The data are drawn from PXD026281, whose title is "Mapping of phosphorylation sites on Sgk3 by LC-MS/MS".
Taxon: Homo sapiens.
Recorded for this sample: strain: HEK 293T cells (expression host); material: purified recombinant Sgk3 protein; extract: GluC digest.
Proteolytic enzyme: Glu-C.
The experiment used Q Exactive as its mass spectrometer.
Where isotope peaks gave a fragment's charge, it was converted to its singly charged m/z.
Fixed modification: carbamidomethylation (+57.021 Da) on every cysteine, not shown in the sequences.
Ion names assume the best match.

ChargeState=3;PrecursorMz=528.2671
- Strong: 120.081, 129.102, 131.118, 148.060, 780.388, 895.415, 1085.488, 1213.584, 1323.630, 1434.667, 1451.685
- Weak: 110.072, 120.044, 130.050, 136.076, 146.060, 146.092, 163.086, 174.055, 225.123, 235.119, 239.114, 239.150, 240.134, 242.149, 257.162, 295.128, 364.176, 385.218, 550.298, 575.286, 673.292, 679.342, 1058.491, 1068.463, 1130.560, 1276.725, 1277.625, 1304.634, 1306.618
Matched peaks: 148.060 y1 +E | 295.128 y2 +F | 550.298 y4 +RV | 679.342 y5 +E | 780.388 y6 +T | 895.415 y7 +D | 1085.488 y8 +W[Trp->Kynurenin] | 1213.584 y9 +K | 242.149 b2 +IQ | 130.050 y1-H2O | 1068.463 y8-NH3 | 1323.630 y10-H2O | 1451.685 y11-H2O | 225.123 b2-NH3 | 257.162 internal-QK | 385.218 internal-QQK | 120.081 immonium F
Suggested sequence: IQQKW[Trp->Kynurenin]DTERVFE
P(correct): 90%
PTMs: oxidation to kynurenine on W5 | Calculated mass: 1581.7787 Da | Mass error: +0.5 ppm | Share of listed intensity explained: 59% | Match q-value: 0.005 | Protein's organism: Homo sapiens | Precursor neutral mass: 1581.779 Da | Order taken from the database: I1-Q2, R9-V10